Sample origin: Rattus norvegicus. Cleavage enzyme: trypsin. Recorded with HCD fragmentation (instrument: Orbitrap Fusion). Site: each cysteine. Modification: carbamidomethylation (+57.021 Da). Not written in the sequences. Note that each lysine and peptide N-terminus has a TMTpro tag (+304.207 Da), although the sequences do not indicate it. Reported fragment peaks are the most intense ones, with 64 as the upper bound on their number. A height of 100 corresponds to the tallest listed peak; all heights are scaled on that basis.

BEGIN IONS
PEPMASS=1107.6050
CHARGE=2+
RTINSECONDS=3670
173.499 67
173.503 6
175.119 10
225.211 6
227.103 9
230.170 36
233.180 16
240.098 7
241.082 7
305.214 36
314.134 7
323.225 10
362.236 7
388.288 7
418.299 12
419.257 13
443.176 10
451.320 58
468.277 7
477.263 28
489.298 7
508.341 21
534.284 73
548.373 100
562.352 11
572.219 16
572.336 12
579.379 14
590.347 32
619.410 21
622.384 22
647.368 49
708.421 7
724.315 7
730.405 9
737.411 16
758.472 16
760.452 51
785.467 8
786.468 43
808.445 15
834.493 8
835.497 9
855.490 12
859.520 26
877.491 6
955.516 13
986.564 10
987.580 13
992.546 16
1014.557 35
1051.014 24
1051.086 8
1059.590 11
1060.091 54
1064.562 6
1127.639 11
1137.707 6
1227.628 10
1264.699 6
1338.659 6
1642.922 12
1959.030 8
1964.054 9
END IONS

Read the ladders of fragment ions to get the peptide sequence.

From precursor m/z 1107.6050 and charge 2+, the neutral mass comes to 2213.195 Da.

The y-ion series, read from the C-terminus, with a start of 19.018 (water plus a proton):
y1 451.320: +432.302 = K(+304.21)
y2 508.341: +57.021 = G
y3 622.384: +114.043 = N
y4 737.411: +115.027 = D
y5 808.445: +71.034 = A
y6 955.516: +147.071 = F
y? 1227.628: +272.112 = an unread stretch
Last y -> MH+ (whole peptide): 986.57 = an unread stretch

b series, N-terminal residue first, counted from a proton (1.007):
b1 362.236: +361.229 = G with the terminal +304.21
b2 419.257: +57.021 = G
b3 534.284: +115.027 = D
b4 647.368: +113.084 = L/I
b5 760.452: +113.084 = L/I
b6 859.520: +99.068 = V
b7 987.580: +128.060 = Q

Partial sequence: GGDLLVQ[272.112]FADNGK. I and L are not distinguished.

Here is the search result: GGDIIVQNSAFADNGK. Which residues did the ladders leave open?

272.112 Da is NSA, whose residues add up to 272.112.
Whole peptide: calculated 2213.194 Da, measured 2213.195.

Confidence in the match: 99%
Fragment annotation: 305.214 is intact tag, 362.236 is b1, 419.257 is b2, 451.320 is y1, 508.341 is y2, 534.284 is b3, 622.384 is y3, 647.368 is b4, 737.411 is y4, 760.452 is b5, 808.445 is y5, 859.520 is b6, 955.516 is y6, 987.580 is b7, 1227.628 is y9, 1338.659 is y10-NH3